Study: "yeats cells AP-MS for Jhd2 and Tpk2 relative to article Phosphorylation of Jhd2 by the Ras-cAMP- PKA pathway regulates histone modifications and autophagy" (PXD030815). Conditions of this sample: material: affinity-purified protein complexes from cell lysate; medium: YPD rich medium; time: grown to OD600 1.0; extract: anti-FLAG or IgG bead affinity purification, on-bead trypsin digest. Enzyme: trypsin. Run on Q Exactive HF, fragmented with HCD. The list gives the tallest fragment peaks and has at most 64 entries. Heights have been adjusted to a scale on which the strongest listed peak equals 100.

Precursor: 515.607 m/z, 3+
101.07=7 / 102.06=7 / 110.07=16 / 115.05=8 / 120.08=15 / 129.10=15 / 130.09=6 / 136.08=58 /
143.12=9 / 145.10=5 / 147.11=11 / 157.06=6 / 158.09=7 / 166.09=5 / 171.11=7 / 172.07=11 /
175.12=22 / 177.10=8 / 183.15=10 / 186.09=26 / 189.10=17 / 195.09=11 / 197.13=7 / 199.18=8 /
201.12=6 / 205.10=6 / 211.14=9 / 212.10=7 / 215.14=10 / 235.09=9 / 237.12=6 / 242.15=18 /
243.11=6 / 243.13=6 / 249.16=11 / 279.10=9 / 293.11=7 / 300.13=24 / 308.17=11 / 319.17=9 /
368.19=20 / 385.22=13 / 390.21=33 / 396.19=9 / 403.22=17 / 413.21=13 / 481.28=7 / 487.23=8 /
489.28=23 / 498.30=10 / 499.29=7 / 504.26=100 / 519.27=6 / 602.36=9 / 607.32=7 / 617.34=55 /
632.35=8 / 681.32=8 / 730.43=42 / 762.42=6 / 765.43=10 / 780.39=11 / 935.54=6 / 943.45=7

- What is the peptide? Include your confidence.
  LEETHAVYLVASGR [near certain, 99%]

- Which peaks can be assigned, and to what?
  - 136.08: immonium Y
- 390.21: y4
- 489.28: y5
- 175.12: y1
- 110.07: immonium H
- 308.17: internal HAV
- 780.39: b7
- 765.43: y7
- 215.14: a2
- 319.17: y3
- 602.36: y6
- 681.32: b6
- 943.45: b8
- 158.09: y1-NH3
- 102.06: immonium E
- 935.54: y9
- 243.13: b2

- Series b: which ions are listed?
  b2, b6, b7 and b8.

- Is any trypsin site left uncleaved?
  Zero.

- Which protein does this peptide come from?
  Aspartate aminotransferase, cytoplasmic (AAT2, P23542), residues 374 to 387.

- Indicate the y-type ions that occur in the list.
  y1, y3, y4, y5, y6, y7 and y9.